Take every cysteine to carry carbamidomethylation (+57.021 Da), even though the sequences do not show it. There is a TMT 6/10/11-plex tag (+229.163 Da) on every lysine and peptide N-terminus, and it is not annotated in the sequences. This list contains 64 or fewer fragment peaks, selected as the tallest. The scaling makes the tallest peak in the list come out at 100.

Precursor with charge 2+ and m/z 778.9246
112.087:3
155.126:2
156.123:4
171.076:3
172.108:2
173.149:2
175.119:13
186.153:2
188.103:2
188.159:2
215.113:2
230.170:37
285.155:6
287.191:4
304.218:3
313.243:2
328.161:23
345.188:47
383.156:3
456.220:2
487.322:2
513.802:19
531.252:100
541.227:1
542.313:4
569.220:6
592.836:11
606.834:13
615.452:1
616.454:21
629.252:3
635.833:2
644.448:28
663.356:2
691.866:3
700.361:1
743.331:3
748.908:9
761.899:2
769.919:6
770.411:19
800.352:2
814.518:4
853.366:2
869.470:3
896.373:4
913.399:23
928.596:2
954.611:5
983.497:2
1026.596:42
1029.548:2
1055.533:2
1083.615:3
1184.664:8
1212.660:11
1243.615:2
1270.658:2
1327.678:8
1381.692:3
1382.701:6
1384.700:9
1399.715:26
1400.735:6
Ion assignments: 112.087 = imm R-17 | 171.076 = int(P(ox)G) | 175.119 = y1 | 215.113 = y2-17 | 230.170 = intact tag | 287.191 = b1 | 328.161 = y3-17 | 345.188 = y3 | 383.156 = int(P(ox)GPD) | 456.220 = y4-18 | 513.802 = b6(2+) | 531.252 = y5 | 542.313 = b7(2+) | 569.220 = int(P(ox)GPDGE) | 606.834 = b8(2+) | 616.454 = a2 | 629.252 = y6-17 | 635.833 = y10(2+) | 644.448 = b2 | 663.356 = b9(2+) | 691.866 = b10(2+) | 743.331 = y7 | 769.919 = precursor-18(2+) | 770.411 = precursor-17(2+) | 800.352 = y8 | 814.518 = b4 | 896.373 = y9-17 | 913.399 = y9 | 1026.596 = b6 | 1083.615 = b7 | 1184.664 = a8 | 1212.660 = b8 | 1270.658 = y10
Best candidate: GKP(ox)GPDGEP(ox)GR
How sure: 0.90
Modified residues: oxidation on P3 and oxidation on P9; Calculated mass: 1555.8360 Da; Mass error: -0.9 ppm; Source protein: Collagen alpha-4(IV) chain (Col4a4, Q9QZR9); Taxon: Mus musculus; Measured neutral mass: 1555.835 Da; Stretches of unproven order: P5-D6

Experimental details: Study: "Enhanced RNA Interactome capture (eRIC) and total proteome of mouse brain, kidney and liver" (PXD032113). This sample is of Mus musculus origin. Sample details: strain: C57BL/6J; genotype: wild type. enzyme=trypsin. MS used: Orbitrap Fusion Lumos.